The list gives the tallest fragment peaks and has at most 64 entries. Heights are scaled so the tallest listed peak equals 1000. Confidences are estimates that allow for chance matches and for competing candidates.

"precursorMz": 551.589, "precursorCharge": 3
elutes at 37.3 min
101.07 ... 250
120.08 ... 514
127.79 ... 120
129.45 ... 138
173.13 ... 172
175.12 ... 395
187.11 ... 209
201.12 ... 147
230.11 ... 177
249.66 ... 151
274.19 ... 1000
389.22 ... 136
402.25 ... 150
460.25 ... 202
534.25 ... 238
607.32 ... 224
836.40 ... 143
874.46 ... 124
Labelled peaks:
175.12,y1+ +R
274.19,y2+ +V
389.22,y3+ +D
460.25,y4+ +A
607.32,y5+ +F
836.40,y7+ +ND
201.12,b2+ +VT
173.13,a2+
230.11,internal TQ
101.07,imm(Q)
120.08,imm(F)
Sequence: VTQDQSSANDFADVR
Est. probability: 0.99
Calculated monoisotopic mass: 1651.7438 Da | Intensity explained: 75% | Cleavages seen: 7 of 14 | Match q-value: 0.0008 | Residues the ladder does not order: V1-T2, Q3-A8, N9-D10

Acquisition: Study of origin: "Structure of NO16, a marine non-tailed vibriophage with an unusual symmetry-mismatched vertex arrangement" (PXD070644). Organisms in this study: Vibrio anguillarum and Elsinorevirus NO16. The study solves the cryo-EM structure of the non-tailed marine vibriophage NO16 and uses proteomics to identify the proteins in the virion. One run is the whole purified virion preparation. The other is a 60 kDa SDS-PAGE band excised to identify contaminants of the purification. Purified virions were digested with trypsin on S-Trap; a 60 kDa gel band was digested in-gel with trypsin. NanoLC on a C18 column, 47 min gradient, Orbitrap Exploris 240, DDA top 20, HCD, positive mode. Sample conditions: strain: NO16; material: purified virions; extract: S-Trap trypsin digestion; genome: MH730557. Cleaved with trypsin. Mass spectrometer Orbitrap Exploris 240, fragmentation HCD.